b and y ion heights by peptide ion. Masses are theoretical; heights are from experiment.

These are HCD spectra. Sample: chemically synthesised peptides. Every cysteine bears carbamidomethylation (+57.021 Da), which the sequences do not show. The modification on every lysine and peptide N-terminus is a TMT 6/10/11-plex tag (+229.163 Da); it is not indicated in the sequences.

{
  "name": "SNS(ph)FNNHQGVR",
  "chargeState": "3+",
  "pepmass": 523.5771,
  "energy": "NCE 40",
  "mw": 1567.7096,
  "ms2": [[175.1190,72,"y1"],[274.1874,8,"y2"],[298.6668,36,"y5++"],[317.2022,14,"b1"],[331.2088,79,"y3"],[355.6883,7,"y6++"],[431.2452,51,"b2"],[459.2674,100,"y4"],[486.2439,6,"y8++"],[596.3263,39,"y5"],[710.3693,23,"y6"],[824.4122,14,"y7"]]
}

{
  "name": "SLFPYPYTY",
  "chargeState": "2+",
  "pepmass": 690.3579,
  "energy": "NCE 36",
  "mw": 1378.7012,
  "ms2": [[182.0812,10,"y1"],[283.1288,15,"y2"],[317.2022,10,"b1"],[430.2863,31,"b2"],[446.1922,1,"y3"],[543.2449,3,"y4"],[577.3547,100,"b3"],[674.4075,12,"b4"],[837.4708,58,"b5"],[1097.5869,2,"b7"]]
}

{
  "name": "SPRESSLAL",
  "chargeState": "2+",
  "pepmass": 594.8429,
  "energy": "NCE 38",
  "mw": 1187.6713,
  "ms2": [[132.1019,34,"y1"],[203.1390,47,"y2"],[317.2022,30,"b1"],[350.2030,22,"b4++"],[393.7190,14,"b5++"],[436.7455,6,"y8++"],[437.2350,50,"b6++"],[493.7770,71,"b7++"],[529.2956,100,"b8++"],[570.3561,4,"b3"],[786.4307,4,"b5"],[872.4836,34,"y8"],[873.4628,23,"b6"],[986.5468,17,"b7"],[1057.5840,9,"b8"]]
}

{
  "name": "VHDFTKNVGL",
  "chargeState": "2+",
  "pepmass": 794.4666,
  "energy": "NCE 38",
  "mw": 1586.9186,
  "ms2": [[329.2386,100,"b1"],[466.2975,30,"b2"],[581.3245,98,"b3"],[593.8528,19,"b6++"],[630.3509,14,"y9++"],[650.8743,54,"b7++"],[700.4086,30,"b8++"],[728.3929,17,"b4"],[728.9193,17,"b9++"],[759.4926,19,"y5"],[829.4406,14,"b5"],[860.5403,16,"y6"],[1007.6087,36,"y7"],[1122.6356,18,"y8"],[1259.6946,30,"y9"]]
}

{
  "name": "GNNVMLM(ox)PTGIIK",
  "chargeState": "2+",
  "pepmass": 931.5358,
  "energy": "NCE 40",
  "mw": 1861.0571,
  "ms2": [[287.1917,13,"b1"],[376.2757,79,"y1"],[401.2346,21,"b2"],[489.3598,46,"y2"],[515.2775,88,"b3"],[602.4438,7,"y3"],[614.3459,88,"b4"],[659.4653,25,"y4"],[745.3864,100,"b5"],[760.5130,6,"y5"],[857.5658,44,"y6"],[858.4705,49,"b6"],[1005.5059,3,"b7"]]
}